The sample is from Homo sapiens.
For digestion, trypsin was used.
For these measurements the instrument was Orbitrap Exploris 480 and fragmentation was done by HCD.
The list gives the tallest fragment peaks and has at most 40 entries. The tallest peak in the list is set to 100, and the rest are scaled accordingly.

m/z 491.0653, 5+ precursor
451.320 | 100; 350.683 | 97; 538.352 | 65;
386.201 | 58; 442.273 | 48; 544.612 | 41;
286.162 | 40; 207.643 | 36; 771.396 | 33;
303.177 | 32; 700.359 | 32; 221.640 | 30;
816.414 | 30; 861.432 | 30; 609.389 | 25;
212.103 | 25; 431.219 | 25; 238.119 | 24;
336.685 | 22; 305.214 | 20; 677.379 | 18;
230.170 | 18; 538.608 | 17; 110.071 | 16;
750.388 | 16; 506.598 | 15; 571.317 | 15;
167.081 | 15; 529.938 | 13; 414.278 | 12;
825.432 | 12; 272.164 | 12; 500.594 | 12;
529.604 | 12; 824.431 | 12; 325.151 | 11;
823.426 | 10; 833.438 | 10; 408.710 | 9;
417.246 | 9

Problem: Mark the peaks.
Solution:
Imm-H 110.071
int(NP) 212.103
b1(2+) 221.640
b2(2+) 286.162
whole tag 305.214
b3(2+) 350.683
b4(2+) 386.201
a1 414.278
b1 442.273
y1 451.320
b11(3+) 506.598
y2 538.352
b12(3+) 544.612
b2 571.317
y3 609.389
b3 700.359
b11-H2O(2+) 750.388
b4 771.396
b12(2+) 816.414

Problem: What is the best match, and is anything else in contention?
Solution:
  (tmtpro)-HEEAPGHRPTTNPNASK(tmtpro)	99%

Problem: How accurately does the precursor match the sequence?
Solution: The mass error is -0.4 ppm, as the calculated m/z is 491.0655.

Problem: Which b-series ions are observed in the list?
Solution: b1, b2, b3, b4, b11 and b12.

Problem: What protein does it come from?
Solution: Cysteine and glycine-rich protein 1 (CSRP1, P21291), residues 92 to 108.

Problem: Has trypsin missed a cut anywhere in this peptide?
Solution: No, none.